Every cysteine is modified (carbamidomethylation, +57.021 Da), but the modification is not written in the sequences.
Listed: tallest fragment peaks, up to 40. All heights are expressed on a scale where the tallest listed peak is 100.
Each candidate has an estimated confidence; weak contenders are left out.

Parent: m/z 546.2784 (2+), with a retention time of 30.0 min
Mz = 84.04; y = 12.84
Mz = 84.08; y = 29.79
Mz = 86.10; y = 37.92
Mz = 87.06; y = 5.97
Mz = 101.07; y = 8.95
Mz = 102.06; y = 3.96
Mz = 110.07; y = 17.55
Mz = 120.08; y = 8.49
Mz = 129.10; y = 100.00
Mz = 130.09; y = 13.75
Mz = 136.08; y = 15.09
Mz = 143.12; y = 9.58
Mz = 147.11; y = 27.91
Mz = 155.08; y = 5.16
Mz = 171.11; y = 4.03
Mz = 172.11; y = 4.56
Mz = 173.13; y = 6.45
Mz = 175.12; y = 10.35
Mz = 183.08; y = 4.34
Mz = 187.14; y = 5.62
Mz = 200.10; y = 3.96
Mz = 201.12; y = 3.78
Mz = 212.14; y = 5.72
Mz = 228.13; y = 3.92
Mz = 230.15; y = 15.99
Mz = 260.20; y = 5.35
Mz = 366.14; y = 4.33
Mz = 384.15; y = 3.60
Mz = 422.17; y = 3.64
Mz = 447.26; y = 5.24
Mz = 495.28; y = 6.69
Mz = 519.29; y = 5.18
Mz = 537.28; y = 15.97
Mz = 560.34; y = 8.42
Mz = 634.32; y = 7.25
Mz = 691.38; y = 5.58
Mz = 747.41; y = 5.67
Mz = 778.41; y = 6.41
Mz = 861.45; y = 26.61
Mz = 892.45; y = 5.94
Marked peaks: y1 (147.11), y4 (447.26), y5 (560.34), y6 (691.38), y7 (778.41), y8 (892.45), b2 (200.10), y1-H2O (129.10), y1-NH3 (130.09), b2-NH3 (183.08), b4-NH3 (384.15), a1 (101.07), a2 (172.11), prec-H2O²⁺ (537.28), imm. Q-NH3 (84.04), imm. K-NH3 (84.08), imm. L/I (86.10), imm. N (87.06)
Peptide call: QANSMLNSVK (0.99)
Modifications: none
Precursor mass error: -1.7 ppm
Bonds covered: 6 of 9
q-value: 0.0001

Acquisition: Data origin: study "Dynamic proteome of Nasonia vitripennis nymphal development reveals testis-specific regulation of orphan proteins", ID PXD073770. Organism of origin: Nasonia vitripennis. The enzyme used for digestion was trypsin. The instrument was Q Exactive HF.